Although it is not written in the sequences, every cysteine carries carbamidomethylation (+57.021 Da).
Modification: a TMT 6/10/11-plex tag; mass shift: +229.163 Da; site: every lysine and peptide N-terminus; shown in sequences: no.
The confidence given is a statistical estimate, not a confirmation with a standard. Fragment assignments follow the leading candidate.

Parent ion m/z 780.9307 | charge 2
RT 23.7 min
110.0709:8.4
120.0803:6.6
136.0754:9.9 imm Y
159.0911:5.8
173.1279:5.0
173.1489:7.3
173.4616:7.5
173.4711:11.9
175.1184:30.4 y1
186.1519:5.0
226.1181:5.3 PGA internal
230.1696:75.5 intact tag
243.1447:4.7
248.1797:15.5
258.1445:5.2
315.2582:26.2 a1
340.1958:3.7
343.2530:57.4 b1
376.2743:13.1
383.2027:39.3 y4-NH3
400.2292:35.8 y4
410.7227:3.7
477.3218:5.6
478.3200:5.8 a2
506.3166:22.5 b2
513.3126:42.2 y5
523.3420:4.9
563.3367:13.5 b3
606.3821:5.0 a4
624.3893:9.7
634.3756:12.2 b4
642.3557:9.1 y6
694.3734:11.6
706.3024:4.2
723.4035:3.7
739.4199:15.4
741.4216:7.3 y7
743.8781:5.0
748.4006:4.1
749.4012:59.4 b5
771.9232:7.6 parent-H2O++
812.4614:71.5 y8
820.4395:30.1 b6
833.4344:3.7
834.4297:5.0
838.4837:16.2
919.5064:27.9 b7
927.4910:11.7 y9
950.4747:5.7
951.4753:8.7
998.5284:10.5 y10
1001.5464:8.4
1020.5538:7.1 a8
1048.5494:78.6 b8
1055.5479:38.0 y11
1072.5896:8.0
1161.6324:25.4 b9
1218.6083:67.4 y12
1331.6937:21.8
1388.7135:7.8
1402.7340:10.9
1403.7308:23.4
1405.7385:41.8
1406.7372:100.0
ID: LYGADAVEIPGAR, confident, 99%
Calculated monoisotopic mass: 1559.8510 Da
Protein: Dl-glycerol-3-phosphatase-like protein (CTHT_0059930, G0SEW4)
Protein positions: 89-101
Precursor neutral mass: 1559.847 Da
Residues the ladder does not order: P10-A12

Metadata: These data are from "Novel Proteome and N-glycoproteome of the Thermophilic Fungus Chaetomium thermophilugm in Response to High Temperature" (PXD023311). Sampled organism(s): Thermochaetoides thermophila. Sample conditions: strain: CGMCC 3.17990; material: mycelium; medium: CCM medium; time: 3 days growth; temperature: 30, 50 and 55 °C mixed in one TMT set; fraction: 1. The proteins were cleaved with trypsin. Fragment spectra were generated by HCD and measured on Q Exactive Plus.